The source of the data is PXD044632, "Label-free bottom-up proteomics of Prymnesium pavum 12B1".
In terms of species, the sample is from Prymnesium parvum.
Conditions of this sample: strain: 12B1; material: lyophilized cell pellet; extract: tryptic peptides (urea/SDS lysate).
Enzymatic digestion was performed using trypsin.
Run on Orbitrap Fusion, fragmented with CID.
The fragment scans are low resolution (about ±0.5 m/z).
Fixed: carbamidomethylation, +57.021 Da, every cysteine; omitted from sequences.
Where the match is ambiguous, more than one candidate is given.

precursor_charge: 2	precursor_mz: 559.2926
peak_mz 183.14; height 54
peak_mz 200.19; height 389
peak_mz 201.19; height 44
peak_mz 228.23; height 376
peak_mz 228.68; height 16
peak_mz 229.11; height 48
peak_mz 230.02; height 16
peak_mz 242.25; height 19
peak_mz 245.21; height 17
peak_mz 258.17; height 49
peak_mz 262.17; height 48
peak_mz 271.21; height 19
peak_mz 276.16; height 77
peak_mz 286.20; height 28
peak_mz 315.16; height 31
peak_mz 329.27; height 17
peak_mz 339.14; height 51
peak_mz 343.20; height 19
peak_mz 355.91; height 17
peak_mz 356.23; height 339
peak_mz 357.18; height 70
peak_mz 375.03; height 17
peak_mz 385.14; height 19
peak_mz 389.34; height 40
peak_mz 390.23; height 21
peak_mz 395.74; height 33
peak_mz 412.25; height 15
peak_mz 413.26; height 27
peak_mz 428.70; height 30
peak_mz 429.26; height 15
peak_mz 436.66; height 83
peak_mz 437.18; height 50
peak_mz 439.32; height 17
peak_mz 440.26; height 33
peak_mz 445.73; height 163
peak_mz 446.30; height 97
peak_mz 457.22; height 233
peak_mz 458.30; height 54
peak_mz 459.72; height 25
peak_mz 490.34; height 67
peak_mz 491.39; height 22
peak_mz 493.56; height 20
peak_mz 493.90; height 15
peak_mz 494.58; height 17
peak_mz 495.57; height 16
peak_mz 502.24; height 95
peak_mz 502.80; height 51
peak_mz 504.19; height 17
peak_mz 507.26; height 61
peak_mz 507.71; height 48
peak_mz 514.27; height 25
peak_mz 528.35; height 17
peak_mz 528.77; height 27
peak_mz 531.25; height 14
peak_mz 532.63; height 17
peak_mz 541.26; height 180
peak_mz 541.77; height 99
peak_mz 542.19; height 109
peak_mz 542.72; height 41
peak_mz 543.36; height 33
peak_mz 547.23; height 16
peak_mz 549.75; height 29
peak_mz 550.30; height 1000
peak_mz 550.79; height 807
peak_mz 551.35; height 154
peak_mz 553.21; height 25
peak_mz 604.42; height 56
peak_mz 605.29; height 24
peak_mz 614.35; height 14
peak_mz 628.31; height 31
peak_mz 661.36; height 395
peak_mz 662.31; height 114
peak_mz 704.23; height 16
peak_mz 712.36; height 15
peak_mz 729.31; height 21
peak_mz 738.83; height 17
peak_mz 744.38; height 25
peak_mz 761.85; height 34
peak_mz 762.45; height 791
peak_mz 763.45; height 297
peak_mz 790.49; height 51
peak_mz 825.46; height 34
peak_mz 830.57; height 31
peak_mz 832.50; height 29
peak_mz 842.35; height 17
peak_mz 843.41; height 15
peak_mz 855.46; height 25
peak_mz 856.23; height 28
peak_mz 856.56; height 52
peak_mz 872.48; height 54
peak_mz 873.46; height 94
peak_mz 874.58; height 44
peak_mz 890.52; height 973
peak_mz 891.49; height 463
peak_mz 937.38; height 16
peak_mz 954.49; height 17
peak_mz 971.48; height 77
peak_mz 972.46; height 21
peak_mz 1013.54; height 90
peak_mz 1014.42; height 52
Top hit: NLQTGNTLEK (0.99)
Error: -6.1 ppm
Source protein: Elongation factor P (AB1Y20_008681, A0AB34IU31)
Organism: Prymnesium parvum
Measured neutral mass: 1116.571 Da
Residues the ladder does not order: none
Annotated peaks:
- a2, 200.19
- b2, 228.23
- y2-18, 258.17
- y2, 276.16
- b3-17, 339.14
- b3, 356.23
- b3 iso1, 357.18
- y3, 389.34
- y8-18^2, 436.66
- b4-17, 440.26
- y8^2, 445.73
- b4, 457.22
- b4 iso1, 458.30
- y4, 490.34
- y4 iso1, 491.39
- y9^2, 502.24
- b5, 514.27
- precursor-18^2, 550.30
- y5, 604.42
- y5 iso1, 605.29
- b6, 628.31
- y6, 661.36
- y6 iso1, 662.31
- b7, 729.31
- y7-18, 744.38
- y7, 762.45
- y7 iso1, 763.45
- b8-17, 825.46
- y8-18, 872.48
- y8-17, 873.46
- y8-17 iso1, 874.58
- y8, 890.52
- y8 iso1, 891.49
- b9, 971.48
- b9 iso1, 972.46